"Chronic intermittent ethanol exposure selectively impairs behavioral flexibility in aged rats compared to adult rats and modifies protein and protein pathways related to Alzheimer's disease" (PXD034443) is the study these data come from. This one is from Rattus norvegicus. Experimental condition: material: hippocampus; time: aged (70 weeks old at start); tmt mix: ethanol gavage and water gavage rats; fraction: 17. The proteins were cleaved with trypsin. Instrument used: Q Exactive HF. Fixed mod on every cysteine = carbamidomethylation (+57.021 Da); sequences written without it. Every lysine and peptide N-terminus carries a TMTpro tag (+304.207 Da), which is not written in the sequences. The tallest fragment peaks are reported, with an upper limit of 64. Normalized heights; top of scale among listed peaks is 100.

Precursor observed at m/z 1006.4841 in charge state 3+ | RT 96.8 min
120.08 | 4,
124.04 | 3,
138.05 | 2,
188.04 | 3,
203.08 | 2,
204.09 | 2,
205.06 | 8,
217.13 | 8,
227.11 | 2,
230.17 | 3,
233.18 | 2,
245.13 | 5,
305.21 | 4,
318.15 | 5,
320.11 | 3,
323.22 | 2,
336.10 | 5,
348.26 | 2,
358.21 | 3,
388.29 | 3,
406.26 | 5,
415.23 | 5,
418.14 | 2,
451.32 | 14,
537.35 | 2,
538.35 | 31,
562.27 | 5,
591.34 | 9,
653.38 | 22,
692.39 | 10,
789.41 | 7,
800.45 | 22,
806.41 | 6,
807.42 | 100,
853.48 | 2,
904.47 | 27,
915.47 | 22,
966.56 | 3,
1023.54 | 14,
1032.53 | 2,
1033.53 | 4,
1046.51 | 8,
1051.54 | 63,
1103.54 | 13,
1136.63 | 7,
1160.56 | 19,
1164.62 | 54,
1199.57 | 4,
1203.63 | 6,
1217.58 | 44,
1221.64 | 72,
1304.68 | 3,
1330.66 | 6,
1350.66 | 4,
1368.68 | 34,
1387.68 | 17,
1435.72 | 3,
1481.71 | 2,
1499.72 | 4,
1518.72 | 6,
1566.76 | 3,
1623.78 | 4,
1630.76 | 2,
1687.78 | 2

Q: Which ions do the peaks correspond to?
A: 451.32 (y1+ +K), 538.35 (y2+ +S), 653.38 (y3+ +D), 800.45 (y4+ +F), 915.47 (y5+ +D), 1046.51 (y6+ +M), 1103.54 (y7+ +G), 1160.56 (y8+ +G), 1217.58 (y9+ +G), 1330.66 (y10+ +L), 1387.68 (y11+ +G), 1518.72 (y12+ +M), 406.26 (b1+ +T), 591.34 (b3+ +GQ), 692.39 (b4+ +T), 807.42 (b5+ +D), 904.47 (b6+ +P), 1051.54 (b7+ +F), 1164.62 (b8+ +L), 1221.64 (b9+ +G), 1368.68 (b10+ +M[Oxidation]), 1499.72 (b11+ +M), 1630.76 (b12+ +M), 1687.78 (b13+ +G), 1199.57 (y9-H2O+), 789.41 (b5-H2O+), 1033.53 (b7-H2O+), 1203.63 (b9-H2O+), 1304.68 (b10-CH4SO+), 1350.66 (b10-H2O+), 1435.72 (b11-CH4SO+), 1481.71 (b11-H2O+), 1566.76 (b12-CH4SO+), 1623.78 (b13-CH4SO+), 1023.54 (a7+), 1136.63 (a8+), 205.06 (int GM[Oxidation]), 217.13 (int PF-CO), 245.13 (int PF), 318.15 (int LGM[Oxidation]), 320.11 (int MMG), 336.10 (int GM[Oxidation]M), 358.21 (int PFL), 415.23 (int PFLG), 562.27 (int PFLGM[Oxidation]), 120.08 (imm. F), 305.21 (cleaved tag)

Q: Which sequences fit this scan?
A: TGQTDPFLGM[Oxidation]MMGLGGGMDFDSK (98%)